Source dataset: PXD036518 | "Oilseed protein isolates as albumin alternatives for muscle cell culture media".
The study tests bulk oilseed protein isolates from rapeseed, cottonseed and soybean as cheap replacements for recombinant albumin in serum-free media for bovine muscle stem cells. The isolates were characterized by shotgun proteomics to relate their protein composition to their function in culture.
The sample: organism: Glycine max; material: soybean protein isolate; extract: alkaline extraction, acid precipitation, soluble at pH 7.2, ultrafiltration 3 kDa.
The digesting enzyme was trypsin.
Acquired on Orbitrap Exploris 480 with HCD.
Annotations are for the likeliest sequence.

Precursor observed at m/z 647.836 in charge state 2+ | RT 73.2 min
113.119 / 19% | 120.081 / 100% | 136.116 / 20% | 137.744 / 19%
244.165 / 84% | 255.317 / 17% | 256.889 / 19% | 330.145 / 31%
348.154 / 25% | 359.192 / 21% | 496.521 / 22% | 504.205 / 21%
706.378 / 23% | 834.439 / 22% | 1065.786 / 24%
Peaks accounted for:
120.081 → imm(F)
244.165 → y2
330.145 → b3-18
348.154 → b3
359.192 → y3
706.378 → y6
834.439 → y7
Proposed peptide: [Acetyl]-ASFLQSFLDPK
Confidence: 0.99
Other contenders: none
Chemical formula: C61H91N13O18; Share of listed intensity explained: 66%; Cleavages seen: 5 of 10; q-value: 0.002; Precursor neutral mass: 1293.657 Da; Order not shown by the fragments: A1-F3, S6-L8, P10-K11